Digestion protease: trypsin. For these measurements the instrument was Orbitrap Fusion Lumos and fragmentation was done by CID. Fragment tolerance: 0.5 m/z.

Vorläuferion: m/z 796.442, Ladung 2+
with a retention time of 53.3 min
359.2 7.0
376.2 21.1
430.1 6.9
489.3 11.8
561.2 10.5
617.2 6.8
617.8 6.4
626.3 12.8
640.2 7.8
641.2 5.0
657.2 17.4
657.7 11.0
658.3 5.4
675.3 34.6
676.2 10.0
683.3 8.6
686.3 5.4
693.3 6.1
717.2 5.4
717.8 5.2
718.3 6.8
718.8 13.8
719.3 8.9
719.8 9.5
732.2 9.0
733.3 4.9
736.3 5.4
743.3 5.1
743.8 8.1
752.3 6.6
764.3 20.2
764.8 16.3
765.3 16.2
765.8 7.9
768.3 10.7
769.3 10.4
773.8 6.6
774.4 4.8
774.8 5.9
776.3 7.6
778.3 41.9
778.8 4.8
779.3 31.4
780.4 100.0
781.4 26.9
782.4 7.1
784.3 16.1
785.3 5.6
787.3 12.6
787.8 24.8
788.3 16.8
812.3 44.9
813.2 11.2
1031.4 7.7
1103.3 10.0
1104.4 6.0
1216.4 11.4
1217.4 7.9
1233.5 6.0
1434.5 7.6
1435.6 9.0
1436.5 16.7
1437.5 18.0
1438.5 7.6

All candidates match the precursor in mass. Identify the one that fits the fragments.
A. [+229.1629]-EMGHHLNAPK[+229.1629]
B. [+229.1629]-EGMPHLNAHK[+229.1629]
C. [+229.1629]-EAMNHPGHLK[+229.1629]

[+229.1629]-EAMNHPGHLK[+229.1629] (C). Matched b and y fragment ions: 6 for A, 6 for B and 15 for C.

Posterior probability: 99%
Assigned peaks: y1 +K[+229.1629] at 376.2, y2 +L at 489.3, y3 +H at 626.3, y4 +G at 683.3, y5 +P at 780.4, y7 +NH at 1031.4, y9 +AM at 1233.5, y9^2+ at 617.2, b2 +[+229.1629]-EA at 430.1, b3 +M at 561.2, b4 +N at 675.3, b5 +H at 812.3, b4-H2O at 657.2, prec-H2O^2+ at 787.3, prec-NH3^2+ at 788.3, b4 iso1 at 676.2, y5 iso1 at 781.4, b5 iso1 at 813.2